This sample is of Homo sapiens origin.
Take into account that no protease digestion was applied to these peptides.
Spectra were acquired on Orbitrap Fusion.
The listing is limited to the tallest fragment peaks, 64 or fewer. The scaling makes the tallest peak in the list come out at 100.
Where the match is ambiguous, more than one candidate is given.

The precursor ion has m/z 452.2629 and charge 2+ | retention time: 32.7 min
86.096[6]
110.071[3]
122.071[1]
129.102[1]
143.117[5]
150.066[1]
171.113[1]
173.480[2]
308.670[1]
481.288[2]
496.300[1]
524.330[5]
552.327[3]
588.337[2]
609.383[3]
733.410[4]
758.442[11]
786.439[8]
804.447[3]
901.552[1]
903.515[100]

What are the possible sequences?
GLGPRAPHV (99%)

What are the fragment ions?
903.515 parent+
758.442 a8+
786.439 b8+
86.096 immonium L/I
524.330 a6+
143.117 a2+
733.410 y7+
110.071 immonium H
552.327 b6+
481.288 b5+
171.113 b2+

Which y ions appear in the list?
y7.

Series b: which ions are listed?
b2, b5, b6 and b8.

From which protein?
Protein FAM8A1 (FAM8A1, Q9UBU6), residues 201 to 209.